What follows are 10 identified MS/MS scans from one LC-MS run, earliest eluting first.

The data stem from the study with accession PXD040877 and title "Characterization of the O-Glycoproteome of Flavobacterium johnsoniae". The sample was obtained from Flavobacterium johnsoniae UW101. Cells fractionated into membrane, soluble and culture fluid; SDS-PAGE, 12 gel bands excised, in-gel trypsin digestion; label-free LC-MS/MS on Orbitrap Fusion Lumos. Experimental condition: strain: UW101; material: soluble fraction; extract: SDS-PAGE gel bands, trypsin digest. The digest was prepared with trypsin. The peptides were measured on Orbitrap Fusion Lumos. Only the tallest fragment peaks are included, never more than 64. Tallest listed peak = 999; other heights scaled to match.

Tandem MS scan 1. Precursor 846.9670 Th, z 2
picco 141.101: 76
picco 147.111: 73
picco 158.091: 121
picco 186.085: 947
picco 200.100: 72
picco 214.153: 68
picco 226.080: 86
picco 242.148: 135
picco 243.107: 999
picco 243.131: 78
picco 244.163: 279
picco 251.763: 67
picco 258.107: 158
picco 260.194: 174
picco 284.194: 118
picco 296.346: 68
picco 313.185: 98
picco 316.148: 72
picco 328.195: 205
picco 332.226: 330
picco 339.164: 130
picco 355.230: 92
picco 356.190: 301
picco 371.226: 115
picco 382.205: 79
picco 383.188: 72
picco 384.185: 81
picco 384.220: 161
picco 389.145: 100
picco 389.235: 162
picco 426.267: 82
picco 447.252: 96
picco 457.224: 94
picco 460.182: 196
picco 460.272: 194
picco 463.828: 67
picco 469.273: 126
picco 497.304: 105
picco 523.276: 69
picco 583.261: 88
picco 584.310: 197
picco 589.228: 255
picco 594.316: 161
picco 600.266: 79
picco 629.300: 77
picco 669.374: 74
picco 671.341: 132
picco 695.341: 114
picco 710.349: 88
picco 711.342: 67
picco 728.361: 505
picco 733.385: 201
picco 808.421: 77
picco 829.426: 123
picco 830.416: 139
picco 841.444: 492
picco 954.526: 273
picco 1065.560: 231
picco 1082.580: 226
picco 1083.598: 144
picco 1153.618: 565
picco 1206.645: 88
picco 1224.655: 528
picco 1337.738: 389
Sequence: NAGILAAQIIGSHDK[+57.0215]K (90%)
PTMs: carbamidomethylation on K15
Chemical formula: C73H125N23O23
Source protein: N5-carboxyaminoimidazole ribonucleotide mutase (purE, A5FMW3)
Protein positions: 121-136
Taxon: Flavobacterium johnsoniae
Explained peaks:
mz,ion
147.111,y1
158.091,a2
186.085,b2
200.100,AQ internal
214.153,QI-CO internal
226.080,b3-NH3
242.148,QI internal
243.107,b3
284.194,GIL internal
313.185,AQI internal
328.195,a4
332.226,y2
339.164,b4-NH3
355.230,QII internal
356.190,b4
371.226,IIGS internal
384.220,LAAQ internal
426.267,AQII internal
447.252,y3
469.273,b5
584.310,y4
594.316,b7-NH3
669.374,y12++
671.341,y5
710.349,y6-H2O
711.342,y6-NH3
728.361,y6
841.444,y7
954.526,y8
1065.560,y9-NH3
1082.580,y9
1153.618,y10
1206.645,y11-H2O
1224.655,y11
1337.738,y12

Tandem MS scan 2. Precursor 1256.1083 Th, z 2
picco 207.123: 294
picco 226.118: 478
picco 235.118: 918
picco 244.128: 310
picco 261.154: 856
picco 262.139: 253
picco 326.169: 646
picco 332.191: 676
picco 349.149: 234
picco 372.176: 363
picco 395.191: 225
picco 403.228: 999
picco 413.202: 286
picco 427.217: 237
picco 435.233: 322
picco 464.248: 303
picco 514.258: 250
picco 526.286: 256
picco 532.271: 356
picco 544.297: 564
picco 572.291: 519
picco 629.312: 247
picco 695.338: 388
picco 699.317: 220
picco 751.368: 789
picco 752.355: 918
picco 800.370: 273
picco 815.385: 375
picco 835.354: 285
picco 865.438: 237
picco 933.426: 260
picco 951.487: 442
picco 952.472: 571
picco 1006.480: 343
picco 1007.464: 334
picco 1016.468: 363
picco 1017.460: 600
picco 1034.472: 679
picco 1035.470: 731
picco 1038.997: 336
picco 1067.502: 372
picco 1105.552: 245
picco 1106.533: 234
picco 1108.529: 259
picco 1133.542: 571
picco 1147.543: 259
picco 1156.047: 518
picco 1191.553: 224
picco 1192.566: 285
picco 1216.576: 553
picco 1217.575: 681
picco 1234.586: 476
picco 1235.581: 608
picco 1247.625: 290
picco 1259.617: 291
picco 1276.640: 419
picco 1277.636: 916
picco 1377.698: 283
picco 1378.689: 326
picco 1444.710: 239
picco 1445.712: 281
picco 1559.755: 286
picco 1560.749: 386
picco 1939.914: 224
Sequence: VTPHHGGQGYVTPIDSIGYQ[+0.9840]AANK (98%)
PTMs: deamidation on Q20
Chemical formula: C111H167N31O36
Source protein: Peptidase subfamily M20A peptidase dimerisation domain protein (Fjoh_1360, A5FK78)
Protein positions: 363-386
Taxon: Flavobacterium johnsoniae
Explained peaks:
mz,ion
207.123,PH-CO internal
235.118,PH internal
244.128,y2-NH3
261.154,y2
326.169,PID internal
332.191,y3
349.149,QGY internal
372.176,PHH internal
403.228,y4
413.202,PIDS internal
427.217,TPID internal
435.233,b4
526.286,PIDSI internal
532.271,y5
544.297,a5
572.291,b5
629.312,b6
695.338,y6
752.355,y7
815.385,b16-NH3++
865.438,y8
952.472,y9
1006.480,a10
1016.468,b10-H2O
1017.460,b10-NH3
1034.472,b10
1035.470,b10 isotope
1038.997,y20++
1067.502,y10
1105.552,a11
1133.542,b11
1147.543,y22-NH3++
1156.047,y22++
1216.576,b12-H2O
1217.575,b12-NH3
1234.586,b12
1235.581,b12 isotope
1259.617,y12-H2O
1277.636,y12
1378.689,y13
1444.710,b14
1445.712,b14 isotope
1559.755,b15
1560.749,b15 isotope
1939.914,y19

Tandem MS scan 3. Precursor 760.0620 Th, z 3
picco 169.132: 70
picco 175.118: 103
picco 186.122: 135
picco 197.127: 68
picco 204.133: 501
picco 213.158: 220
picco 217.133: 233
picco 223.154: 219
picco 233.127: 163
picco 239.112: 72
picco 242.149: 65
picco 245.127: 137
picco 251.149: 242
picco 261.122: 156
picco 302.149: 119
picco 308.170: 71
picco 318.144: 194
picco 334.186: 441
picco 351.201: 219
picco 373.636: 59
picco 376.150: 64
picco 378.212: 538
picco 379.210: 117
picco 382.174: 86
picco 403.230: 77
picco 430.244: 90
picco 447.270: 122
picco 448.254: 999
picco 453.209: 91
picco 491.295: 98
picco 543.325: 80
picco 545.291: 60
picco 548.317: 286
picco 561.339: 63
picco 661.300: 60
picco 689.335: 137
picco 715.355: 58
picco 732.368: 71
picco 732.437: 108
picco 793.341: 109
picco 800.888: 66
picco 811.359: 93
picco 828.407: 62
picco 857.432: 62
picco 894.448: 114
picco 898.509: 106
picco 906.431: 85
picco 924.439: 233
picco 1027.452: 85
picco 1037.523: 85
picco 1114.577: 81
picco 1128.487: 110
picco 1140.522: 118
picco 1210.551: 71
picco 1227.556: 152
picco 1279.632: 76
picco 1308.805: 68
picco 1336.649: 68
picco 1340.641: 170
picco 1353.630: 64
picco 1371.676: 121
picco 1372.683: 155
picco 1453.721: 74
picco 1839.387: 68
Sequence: [+26.0157]-TLHLGPYVGAETDHTVIPFGK (85%)
PTMs: an acetaldehyde adduct on the N-terminus
Source protein: GAF domain-containing protein-like protein (Fjoh_1447, A5FJZ4)
Protein positions: 53-73
Taxon: Flavobacterium johnsoniae
Explained peaks:
mz,ion
186.122,y2-H2O
204.133,y2
213.158,a2
302.149,PFG internal
308.170,HLG internal
318.144,GPY internal
351.201,y3
378.212,b3
430.244,y4-H2O
448.254,y4
453.209,DHTV internal
491.295,b4
548.317,b5
561.339,y5
800.888,b15-H2O++
894.448,y17++
898.509,y8
1114.577,y10
1371.676,y13
1372.683,y13 isotope
1453.721,y14-NH3

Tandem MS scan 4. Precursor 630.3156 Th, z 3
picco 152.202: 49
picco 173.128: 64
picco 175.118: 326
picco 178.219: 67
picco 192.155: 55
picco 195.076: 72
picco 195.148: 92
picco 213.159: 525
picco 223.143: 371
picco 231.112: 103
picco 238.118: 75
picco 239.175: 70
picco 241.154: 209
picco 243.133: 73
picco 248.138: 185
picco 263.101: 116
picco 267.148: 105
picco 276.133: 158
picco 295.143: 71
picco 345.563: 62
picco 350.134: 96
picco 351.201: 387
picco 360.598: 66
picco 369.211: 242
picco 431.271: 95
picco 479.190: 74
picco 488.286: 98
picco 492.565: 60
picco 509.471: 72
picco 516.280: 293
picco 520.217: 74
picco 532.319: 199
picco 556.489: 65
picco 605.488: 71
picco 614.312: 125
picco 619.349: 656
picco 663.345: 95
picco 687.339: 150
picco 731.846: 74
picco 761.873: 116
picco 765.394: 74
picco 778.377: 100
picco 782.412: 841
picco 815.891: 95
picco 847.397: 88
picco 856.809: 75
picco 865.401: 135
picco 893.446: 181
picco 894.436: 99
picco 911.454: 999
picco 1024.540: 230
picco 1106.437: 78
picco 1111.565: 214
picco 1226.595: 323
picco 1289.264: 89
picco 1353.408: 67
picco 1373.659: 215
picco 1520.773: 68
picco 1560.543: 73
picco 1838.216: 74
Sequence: [+26.0157]-ITQFFDSIEYSTQKR (90%)
PTMs: an acetaldehyde adduct on the N-terminus
Source protein: Uridine phosphorylase (Fjoh_2837, A5FG12)
Protein positions: 41-55
Taxon: Flavobacterium johnsoniae
Explained peaks:
mz,ion
175.118,y1
213.159,a2
223.143,b2-H2O
241.154,b2
243.133,IE internal
248.138,QF-CO internal
263.101,FD internal
267.148,FF-CO internal
276.133,QF internal
295.143,FF internal
350.134,FDS internal
351.201,b3-H2O
369.211,b3
431.271,y3
488.286,a4
516.280,b4
532.319,y4
619.349,y5
663.345,b5
687.339,y11++
778.377,b6
782.412,y6
815.891,y13-H2O++
847.397,b7-H2O
865.401,b7
893.446,y7-H2O
894.436,y7-NH3
911.454,y7
1024.540,y8
1111.565,y9
1226.595,y10
1373.659,y11

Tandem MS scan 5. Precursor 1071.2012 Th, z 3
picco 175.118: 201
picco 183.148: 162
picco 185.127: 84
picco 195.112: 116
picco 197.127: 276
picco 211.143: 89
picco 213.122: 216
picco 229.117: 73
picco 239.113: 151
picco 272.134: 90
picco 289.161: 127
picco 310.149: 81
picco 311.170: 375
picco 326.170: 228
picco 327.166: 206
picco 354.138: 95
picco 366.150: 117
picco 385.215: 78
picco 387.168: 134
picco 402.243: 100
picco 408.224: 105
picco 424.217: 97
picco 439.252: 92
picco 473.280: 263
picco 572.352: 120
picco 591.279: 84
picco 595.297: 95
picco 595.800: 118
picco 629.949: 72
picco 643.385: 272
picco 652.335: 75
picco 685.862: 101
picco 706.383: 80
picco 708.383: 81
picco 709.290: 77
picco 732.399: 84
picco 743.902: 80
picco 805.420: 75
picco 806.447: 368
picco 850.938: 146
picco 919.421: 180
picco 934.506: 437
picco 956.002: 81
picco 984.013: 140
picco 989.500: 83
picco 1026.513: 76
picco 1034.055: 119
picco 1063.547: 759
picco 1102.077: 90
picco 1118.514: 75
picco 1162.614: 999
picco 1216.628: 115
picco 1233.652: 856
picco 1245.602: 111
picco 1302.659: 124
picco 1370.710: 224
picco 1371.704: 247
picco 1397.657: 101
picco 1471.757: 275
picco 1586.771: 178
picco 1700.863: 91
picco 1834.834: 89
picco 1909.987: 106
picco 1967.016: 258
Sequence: [+42.0106]-IGNPLDENNHVGPLIDTHAVEQYAVALNR (90%)
PTMs: acetylation on the N-terminus
Chemical formula: C140H219N41O46
Source protein: aldehyde dehydrogenase (NAD(+)) (Fjoh_1225, A5FKL2)
Protein positions: 332-360
Taxon: Flavobacterium johnsoniae
Explained peaks:
mz,ion
175.118,y1
183.148,PL-CO internal
185.127,a2
195.112,b2-H2O
211.143,PL internal
213.122,b2
229.117,LD internal
239.113,TH internal
272.134,y2-NH3
289.161,y2
310.149,THA internal
326.170,PLD internal
327.166,b3
354.138,DTH internal
366.150,NNH internal
385.215,y3-NH3
402.243,y3
424.217,b4
439.252,PLID internal
473.280,y4
572.352,y5
643.385,y6
652.335,b6
685.862,y12++
806.447,y7
934.506,y8
984.013,y18++
1063.547,y9
1102.077,y20++
1162.614,y10
1216.628,y11-NH3
1233.652,y11
1370.710,y12
1371.704,y12 isotope
1471.757,y13
1586.771,y14
1909.987,y17
1967.016,y18

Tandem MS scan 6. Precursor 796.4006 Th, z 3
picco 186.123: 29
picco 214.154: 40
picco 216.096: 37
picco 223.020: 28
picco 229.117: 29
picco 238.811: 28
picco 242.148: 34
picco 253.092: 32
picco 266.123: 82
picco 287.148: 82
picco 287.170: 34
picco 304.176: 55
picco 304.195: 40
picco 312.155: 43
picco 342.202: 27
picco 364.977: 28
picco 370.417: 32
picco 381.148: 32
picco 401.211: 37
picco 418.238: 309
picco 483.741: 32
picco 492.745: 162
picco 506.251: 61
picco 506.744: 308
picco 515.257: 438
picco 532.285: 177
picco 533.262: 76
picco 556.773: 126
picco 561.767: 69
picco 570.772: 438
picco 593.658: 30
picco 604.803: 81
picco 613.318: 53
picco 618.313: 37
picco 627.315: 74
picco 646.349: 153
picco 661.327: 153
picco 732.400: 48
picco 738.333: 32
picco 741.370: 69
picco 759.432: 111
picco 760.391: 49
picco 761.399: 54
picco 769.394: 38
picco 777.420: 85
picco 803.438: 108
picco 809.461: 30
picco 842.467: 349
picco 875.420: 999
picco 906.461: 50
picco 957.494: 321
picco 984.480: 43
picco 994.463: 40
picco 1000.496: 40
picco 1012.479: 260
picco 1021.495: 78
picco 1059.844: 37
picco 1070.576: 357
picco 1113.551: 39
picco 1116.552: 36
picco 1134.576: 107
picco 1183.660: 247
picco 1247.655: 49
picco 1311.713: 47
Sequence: FRLDEVDHQILDM[+15.9949]LIDNTR[+28.0313] (90%)
PTMs: oxidation on M13 and dimethylation on R19
Chemical formula: C103H167N29O34S
Source protein: Transcriptional regulator, AsnC family (Fjoh_2805, A5FG46)
Protein positions: 4-22
Taxon: Flavobacterium johnsoniae
Explained peaks:
mz,ion
186.123,y1-NH3
214.154,QI-CO internal
216.096,NT internal
229.117,LD internal
242.148,QI internal
253.092,DH internal
266.123,HQ internal
287.148,b2-NH3
287.170,y2-NH3
304.176,b2
304.195,y2
342.202,ILD internal
381.148,DHQ internal
401.211,y3-NH3
418.238,y3
506.744,b8++
515.257,b4-NH3
532.285,b4
533.262,y4
561.767,b9-H2O++
570.772,b9++
618.313,b10-H2O++
627.315,b10++
646.349,y5
661.327,b5
732.400,a6
741.370,b12++
759.432,y6
760.391,b6
842.467,y7-CH4SO
875.420,b7
906.461,y7
957.494,y8-CH4SO
984.480,a8
994.463,b8-H2O
1012.479,b8
1021.495,y8
1070.576,y9-CH4SO
1134.576,y9
1183.660,y10-CH4SO
1247.655,y10
1311.713,y11-CH4SO

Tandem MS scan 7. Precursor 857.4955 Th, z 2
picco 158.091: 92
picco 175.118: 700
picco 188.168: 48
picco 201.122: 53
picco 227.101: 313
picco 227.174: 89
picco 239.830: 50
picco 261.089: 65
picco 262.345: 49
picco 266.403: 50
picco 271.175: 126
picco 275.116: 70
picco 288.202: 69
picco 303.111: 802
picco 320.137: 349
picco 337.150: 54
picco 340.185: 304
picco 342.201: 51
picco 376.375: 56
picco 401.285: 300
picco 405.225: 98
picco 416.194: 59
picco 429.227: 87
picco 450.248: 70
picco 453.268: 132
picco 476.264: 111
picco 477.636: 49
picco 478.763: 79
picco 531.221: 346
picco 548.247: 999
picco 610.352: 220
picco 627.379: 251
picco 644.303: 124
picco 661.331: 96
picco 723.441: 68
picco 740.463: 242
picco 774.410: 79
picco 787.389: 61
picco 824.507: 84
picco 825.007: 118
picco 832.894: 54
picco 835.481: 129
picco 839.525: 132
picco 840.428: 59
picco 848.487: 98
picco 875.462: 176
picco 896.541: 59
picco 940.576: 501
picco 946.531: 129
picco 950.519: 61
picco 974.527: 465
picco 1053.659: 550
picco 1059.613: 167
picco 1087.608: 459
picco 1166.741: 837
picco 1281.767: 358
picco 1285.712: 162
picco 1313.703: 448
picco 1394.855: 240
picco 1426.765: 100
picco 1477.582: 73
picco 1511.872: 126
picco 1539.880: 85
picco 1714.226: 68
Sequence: M[+31.9898]RIDIITVLPELLR (85%)
PTMs: dioxidation on M1
Chemical formula: C76H136N20O22S
Source protein: tRNA (guanine-N(1)-)-methyltransferase (trmD, A5FHV7)
Protein positions: 1-14
Taxon: Flavobacterium johnsoniae
Explained peaks:
mz,ion
158.091,y1-NH3
175.118,y1
201.122,TV internal
227.101,PE internal
227.174,II internal
271.175,y2-NH3
288.202,y2
303.111,b2-NH3
320.137,b2
340.185,LPE internal
342.201,IDI internal
401.285,y3
405.225,a3
416.194,b3-NH3
429.227,b7-H2O++
453.268,LPEL internal
478.763,b8-H2O++
531.221,b4-NH3
548.247,b4
610.352,y5-NH3
627.379,y5
644.303,b5-NH3
661.331,b5
723.441,y6-NH3
740.463,y6
774.410,b6
839.525,y7
848.487,p-H2O++
875.462,b7
940.576,y8
946.531,a8
974.527,b8
1053.659,y9
1059.613,a9
1087.608,b9
1166.741,y10
1281.767,y11
1285.712,a11
1313.703,b11
1394.855,y12
1511.872,a13
1539.880,b13

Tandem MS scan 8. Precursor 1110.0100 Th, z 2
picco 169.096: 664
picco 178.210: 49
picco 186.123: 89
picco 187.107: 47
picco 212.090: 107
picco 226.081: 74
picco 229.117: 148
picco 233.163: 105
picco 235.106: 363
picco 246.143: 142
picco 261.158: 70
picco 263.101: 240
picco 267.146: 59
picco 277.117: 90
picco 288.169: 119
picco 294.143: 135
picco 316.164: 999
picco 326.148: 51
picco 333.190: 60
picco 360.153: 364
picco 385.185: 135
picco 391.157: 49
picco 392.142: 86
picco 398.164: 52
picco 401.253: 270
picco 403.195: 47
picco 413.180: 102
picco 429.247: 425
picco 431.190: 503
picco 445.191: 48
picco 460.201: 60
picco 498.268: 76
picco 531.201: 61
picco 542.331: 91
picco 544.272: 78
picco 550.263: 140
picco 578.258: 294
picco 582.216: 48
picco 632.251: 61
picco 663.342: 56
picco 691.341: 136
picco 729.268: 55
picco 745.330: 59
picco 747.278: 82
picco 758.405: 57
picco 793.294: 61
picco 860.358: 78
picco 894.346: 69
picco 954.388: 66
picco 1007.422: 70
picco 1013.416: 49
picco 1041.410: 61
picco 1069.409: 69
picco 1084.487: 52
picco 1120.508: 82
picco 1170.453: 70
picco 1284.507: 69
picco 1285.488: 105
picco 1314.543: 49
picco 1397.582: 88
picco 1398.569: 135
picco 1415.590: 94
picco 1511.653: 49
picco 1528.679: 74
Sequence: DFPAFIITDDKGN[+0.9840]DFFENL (90%)
PTMs: deamidation on N13
Chemical formula: C103H143N21O34
Source protein: Fumarate hydratase class I (Fjoh_0881, A5FLK6)
Protein positions: 516-534
Taxon: Flavobacterium johnsoniae
Explained peaks:
mz,ion
229.117,y2-NH3
235.106,a2
246.143,y2
263.101,b2
316.164,FPA internal
360.153,b3
391.157,FEN internal
403.195,a4
413.180,b4-H2O
429.247,PAFI internal
431.190,b4
445.191,ITDD internal
460.201,TDDK internal
542.331,PAFII internal
550.263,a5
578.258,b5
663.342,a6
691.341,b6
1084.487,y9
1314.543,y11
1397.582,y12-H2O
1398.569,y12-NH3
1415.590,y12
1511.653,y13-NH3
1528.679,y13

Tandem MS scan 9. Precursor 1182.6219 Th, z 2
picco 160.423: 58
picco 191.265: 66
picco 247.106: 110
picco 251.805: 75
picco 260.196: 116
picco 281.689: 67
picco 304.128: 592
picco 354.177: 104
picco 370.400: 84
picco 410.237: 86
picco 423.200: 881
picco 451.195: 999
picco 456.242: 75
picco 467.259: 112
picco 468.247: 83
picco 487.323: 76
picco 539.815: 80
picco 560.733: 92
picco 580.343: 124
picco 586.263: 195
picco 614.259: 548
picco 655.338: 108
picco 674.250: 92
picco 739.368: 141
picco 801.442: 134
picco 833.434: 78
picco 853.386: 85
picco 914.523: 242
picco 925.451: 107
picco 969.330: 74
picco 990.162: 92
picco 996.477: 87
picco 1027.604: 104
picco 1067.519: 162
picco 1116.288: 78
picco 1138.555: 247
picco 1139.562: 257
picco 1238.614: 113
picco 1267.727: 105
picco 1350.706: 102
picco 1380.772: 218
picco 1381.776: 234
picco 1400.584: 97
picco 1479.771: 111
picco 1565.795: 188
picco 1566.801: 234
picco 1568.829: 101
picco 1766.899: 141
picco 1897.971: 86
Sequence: ILNSGLSISQ[+0.9840]LVAAAWASASTFR (85%)
PTMs: deamidation on Q10
Chemical formula: C106H170N28O33
Source protein: Catalase-peroxidase (katG, A5FD11)
Protein positions: 479-501
Taxon: Flavobacterium johnsoniae
Explained peaks:
mz,ion
410.237,b4-H2O
467.259,b5-H2O
468.247,b5-NH3
580.343,b6-H2O
739.368,y7
925.451,y8
996.477,y9
1067.519,y10
1138.555,y11
1139.562,y11 isotope
1350.706,y13
1566.801,y15
1766.899,y17

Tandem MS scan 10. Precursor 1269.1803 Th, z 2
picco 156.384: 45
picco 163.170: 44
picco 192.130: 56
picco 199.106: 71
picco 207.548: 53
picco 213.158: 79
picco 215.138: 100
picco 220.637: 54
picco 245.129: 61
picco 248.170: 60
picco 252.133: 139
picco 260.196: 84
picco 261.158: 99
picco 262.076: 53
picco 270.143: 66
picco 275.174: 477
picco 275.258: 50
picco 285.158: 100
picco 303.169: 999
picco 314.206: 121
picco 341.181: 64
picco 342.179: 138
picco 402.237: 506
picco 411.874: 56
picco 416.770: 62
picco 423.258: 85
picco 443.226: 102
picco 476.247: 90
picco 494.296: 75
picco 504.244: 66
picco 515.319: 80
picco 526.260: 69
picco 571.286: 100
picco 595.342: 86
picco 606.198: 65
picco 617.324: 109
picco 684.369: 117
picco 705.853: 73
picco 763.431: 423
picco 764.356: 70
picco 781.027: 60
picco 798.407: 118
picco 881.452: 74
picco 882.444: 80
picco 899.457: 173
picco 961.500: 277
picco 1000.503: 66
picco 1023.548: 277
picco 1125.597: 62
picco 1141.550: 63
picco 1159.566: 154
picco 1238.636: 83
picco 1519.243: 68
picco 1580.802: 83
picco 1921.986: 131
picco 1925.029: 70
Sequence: [+42.0106]-LFVITPPFTQLNTPYPATAYIK (85%)
PTMs: acetylation on the N-terminus
Chemical formula: C124H185N25O32
Source protein: Radical SAM domain protein (Fjoh_4972, A5F9Z2)
Protein positions: 5-26
Taxon: Flavobacterium johnsoniae
Explained peaks:
mz,ion
199.106,TP internal
213.158,VI internal
215.138,IT internal
245.129,PF internal
252.133,PAT-H2O internal
260.196,y2
270.143,PAT internal
275.174,a2
285.158,b2-H2O
303.169,b2
314.206,VIT internal
341.181,PATA internal
342.179,PPF internal
402.237,b3
423.258,y3
443.226,TPPF internal
494.296,y4
504.244,PATAY internal
515.319,b4
571.286,PPFTQ internal
595.342,y5
617.324,PATAYI internal
684.369,PPFTQL internal
763.431,y7
961.500,y17++
1023.548,y9
1238.636,y11
1921.986,y17